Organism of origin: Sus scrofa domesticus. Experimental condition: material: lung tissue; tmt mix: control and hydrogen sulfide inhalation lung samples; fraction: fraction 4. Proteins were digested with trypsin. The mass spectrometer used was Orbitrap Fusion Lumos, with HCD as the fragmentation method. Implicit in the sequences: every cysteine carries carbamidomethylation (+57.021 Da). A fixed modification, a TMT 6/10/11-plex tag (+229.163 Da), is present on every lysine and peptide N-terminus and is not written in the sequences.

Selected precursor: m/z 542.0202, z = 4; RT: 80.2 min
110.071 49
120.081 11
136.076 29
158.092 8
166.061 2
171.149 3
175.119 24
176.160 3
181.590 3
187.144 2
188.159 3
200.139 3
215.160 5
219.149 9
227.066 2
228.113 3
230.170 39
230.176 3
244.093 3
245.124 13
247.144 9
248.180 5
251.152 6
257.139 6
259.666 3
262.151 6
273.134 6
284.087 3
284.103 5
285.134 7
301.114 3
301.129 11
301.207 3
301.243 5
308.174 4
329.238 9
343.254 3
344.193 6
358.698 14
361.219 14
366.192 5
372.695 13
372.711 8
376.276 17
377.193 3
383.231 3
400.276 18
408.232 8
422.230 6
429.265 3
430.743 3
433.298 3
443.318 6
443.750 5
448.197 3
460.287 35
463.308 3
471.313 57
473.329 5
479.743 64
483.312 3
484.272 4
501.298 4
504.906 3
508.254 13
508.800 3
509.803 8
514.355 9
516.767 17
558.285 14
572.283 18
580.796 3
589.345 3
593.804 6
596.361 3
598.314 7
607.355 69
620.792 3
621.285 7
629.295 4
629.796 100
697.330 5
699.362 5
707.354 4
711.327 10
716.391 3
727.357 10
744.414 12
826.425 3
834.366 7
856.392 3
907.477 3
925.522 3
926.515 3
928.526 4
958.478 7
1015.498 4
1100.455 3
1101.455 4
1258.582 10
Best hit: RDNEVDGQDYHFVVSR
Reliability: near certain
Modified residues: only the fixed ones
Chemical formula: C90[13C]4H142N27[15N]O31
Calculated mass: 2164.0500 Da
Precursor error: +0.8 ppm
Matched intensity: 67%
Cleavages seen: 14 of 15
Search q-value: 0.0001
Peak annotations:
110.071 → H immonium
120.081 → F immonium
136.076 → Y immonium
158.092 → y1-NH3
175.119 → y1
219.149 → int. FV-CO
230.170 → cleaved tag
244.093 → int. NE
245.124 → y2-NH3
247.144 → int. FV
251.152 → b2²⁺
257.139 → int. HF-CO
262.151 → y2
273.134 → int. YH-CO
285.134 → int. HF
301.114 → int. DGQ
301.129 → int. YH
308.174 → b3²⁺
344.193 → y3-NH3
361.219 → y3
372.695 → b4²⁺
372.711 → y6²⁺
422.230 → b5²⁺
448.197 → int. YHF
460.287 → y4
479.743 → b6²⁺
484.272 → b2-NH3
501.298 → b2
508.254 → b7²⁺
572.283 → b8²⁺
589.345 → y5-H2O
598.314 → b3-NH3
607.355 → y5
620.792 → b9-H2O²⁺
621.285 → b9-NH3²⁺
629.796 → b9²⁺
711.327 → b10²⁺
727.357 → b4-NH3
744.414 → y6
826.425 → b5-NH3
907.477 → y7
958.478 → b6
1015.498 → b7
1258.582 → b9